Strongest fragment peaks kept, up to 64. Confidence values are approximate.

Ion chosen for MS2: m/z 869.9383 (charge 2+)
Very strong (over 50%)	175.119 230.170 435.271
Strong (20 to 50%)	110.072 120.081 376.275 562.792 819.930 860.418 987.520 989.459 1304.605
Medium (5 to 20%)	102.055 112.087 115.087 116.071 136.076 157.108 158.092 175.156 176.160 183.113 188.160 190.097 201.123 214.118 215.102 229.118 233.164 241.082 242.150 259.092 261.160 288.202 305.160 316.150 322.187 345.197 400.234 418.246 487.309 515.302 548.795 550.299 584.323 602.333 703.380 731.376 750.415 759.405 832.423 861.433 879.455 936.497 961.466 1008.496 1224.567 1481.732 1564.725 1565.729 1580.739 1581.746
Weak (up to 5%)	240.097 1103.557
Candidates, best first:
1. [TMT6plex]-GK[Succinyl]SEEELSDLFR - strong
Calculated monoisotopic mass: 1737.8624 Da | Backbone bonds with an ion: 9 of 11 | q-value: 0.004 | Protein's organism: Mus musculus | Order not fixed by the main ion series: G1-K2, L7-S8
Fragment annotation: immonium E (102.055) | immonium R-NH3 (112.087) | immonium F (120.081) | y1-H2O (157.108) | y1-NH3 (158.092) | y1 (175.119) | int(LS-H2O) (183.113) | int(LS) (201.123) | int(DL) (229.118) | tag ion (230.170) | int(LF-CO) (233.164) | int(EE-H2O) (241.082) | int(EE) (259.092) | int(LF) (261.160) | y2-NH3 (305.160) | int(K[Succinyl]S) (316.150) | y2 (322.187) | y3-NH3 (418.246) | y3 (435.271) | a2 (487.309) | b2 (515.302) | y4 (550.299) | b3-H2O (584.323) | b3 (602.333) | a4 (703.380) | b4 (731.376) | y6 (750.415) | a5 (832.423) | b5 (860.418) | y7 (879.455) | a6 (961.466) | b6 (989.459) | y8 (1008.496) | y10 (1224.567) | b9 (1304.605)

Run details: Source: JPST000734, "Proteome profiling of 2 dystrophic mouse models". Origin (species): Mus musculus. Sample details: strain: C57BL/6 background; material: tibialis anterior muscle; health: mixed: healthy and Duchenne muscular dystrophy models; time: 16 weeks of age; multiplexed genotypes: wild type, mdx, mdx52 (3 mice each); fraction: IEF fraction 08. Digestion of the proteins employed trypsin. MS/MS on Q Exactive, fragmentation by HCD.